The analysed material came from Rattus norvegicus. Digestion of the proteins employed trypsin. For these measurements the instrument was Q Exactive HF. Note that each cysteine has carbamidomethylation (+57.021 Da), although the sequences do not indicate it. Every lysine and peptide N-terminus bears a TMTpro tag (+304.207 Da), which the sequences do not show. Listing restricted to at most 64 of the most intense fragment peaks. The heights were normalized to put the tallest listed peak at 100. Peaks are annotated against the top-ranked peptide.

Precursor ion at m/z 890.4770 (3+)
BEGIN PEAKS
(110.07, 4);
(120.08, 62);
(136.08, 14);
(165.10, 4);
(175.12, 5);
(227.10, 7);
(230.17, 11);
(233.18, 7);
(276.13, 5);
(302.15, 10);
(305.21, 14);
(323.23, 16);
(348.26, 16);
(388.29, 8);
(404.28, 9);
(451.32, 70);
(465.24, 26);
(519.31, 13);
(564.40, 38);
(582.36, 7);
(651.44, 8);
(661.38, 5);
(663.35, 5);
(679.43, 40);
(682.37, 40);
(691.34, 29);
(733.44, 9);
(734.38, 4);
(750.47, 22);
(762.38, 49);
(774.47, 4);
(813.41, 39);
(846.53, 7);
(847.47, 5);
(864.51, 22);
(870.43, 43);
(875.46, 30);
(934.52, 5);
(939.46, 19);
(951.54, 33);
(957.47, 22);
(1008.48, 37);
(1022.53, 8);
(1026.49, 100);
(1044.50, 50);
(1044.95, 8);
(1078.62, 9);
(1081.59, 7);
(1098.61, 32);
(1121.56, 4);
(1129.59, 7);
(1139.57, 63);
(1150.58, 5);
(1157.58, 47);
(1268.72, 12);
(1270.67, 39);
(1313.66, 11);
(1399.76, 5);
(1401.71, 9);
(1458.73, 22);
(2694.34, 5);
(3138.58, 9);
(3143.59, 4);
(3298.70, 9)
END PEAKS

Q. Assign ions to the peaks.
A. 451.32 is y1, 564.40 is y2, 679.43 is y3, 750.47 is y4, 864.51 is y5, 951.54 is y6, 1098.61 is y7, 1268.72 is y9, 1399.76 is y10, 404.28 is b1, 519.31 is b2, 682.37 is b3, 813.41 is b4, 870.43 is b5, 957.47 is b6, 1044.50 is b7, 1157.58 is b8, 1270.67 is b9, 1401.71 is b10, 1458.73 is b11, 733.44 is y4-NH3, 934.52 is y6-NH3, 1081.59 is y7-NH3, 939.46 is b6-H2O, 1026.49 is b7-H2O, 1139.57 is b8-H2O, 1129.59 is a8, 302.15 is int(LMG), 120.08 is imm(F), 136.08 is imm(Y), 305.21 is tag ion

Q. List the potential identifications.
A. {"VDYMGSSILMGIFSNADLK": "secure, 99%"}

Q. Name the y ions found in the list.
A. y1, y2, y3, y4, y5, y6, y7, y9 and y10.

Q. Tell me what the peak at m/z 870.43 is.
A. Peak m/z 870.43 -> b5: the first 5 residues (VDYMG), charge 1+.

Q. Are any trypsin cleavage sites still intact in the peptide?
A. There are none.

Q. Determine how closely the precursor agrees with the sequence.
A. The error is -0.4 ppm, given a calculated m/z of 890.4773.